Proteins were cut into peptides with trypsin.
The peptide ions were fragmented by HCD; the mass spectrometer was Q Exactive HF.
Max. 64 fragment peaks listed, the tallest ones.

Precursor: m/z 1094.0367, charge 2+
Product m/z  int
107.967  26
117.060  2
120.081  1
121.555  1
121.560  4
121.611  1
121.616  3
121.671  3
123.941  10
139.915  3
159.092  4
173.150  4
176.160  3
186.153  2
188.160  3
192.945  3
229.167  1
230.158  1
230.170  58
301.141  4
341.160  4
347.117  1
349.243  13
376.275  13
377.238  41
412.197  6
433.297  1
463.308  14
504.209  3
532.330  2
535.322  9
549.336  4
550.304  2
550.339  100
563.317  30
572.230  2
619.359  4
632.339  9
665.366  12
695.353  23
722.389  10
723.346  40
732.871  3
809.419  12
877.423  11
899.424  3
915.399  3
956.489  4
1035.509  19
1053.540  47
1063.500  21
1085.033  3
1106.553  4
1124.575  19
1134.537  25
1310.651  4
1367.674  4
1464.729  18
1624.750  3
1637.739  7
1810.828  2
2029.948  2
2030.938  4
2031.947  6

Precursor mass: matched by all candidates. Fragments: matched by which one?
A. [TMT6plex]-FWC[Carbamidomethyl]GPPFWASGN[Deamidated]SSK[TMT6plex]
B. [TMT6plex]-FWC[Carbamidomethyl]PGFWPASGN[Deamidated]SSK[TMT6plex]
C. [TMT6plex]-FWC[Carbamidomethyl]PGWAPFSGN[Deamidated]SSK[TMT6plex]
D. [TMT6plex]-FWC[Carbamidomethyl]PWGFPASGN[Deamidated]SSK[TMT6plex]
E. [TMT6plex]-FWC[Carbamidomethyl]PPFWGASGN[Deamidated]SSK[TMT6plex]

Candidate C. A count of matched b and y ions gives 16 for A, 17 for B, 22 for C, 17 for D and 15 for E.

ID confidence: firm
Assignments: y1 376.275, y2 463.308, y3 550.339, y4 665.366, y5 722.389, y6 809.419, y7 956.489, y8 1053.540, y9 1124.575, y10 1310.651, y11 1367.674, y12 1464.729, y12(2+) 732.871, y13 1624.750, y14 1810.828, b1 377.238, b2 563.317, b3 723.346, b5 877.423, b6 1063.500, b7 1134.537, b12 1637.739, y3-18 532.330, a1 349.243, a2 535.322, a3 695.353, a6 1035.509, prec-18(2+) 1085.033, int PGW 341.160, int WC[Carbamidomethyl] 347.117, int PGWA 412.197, int PFSGN[Deamidated] 504.209, immonium F 120.081, immonium W 159.092, intact tag 230.170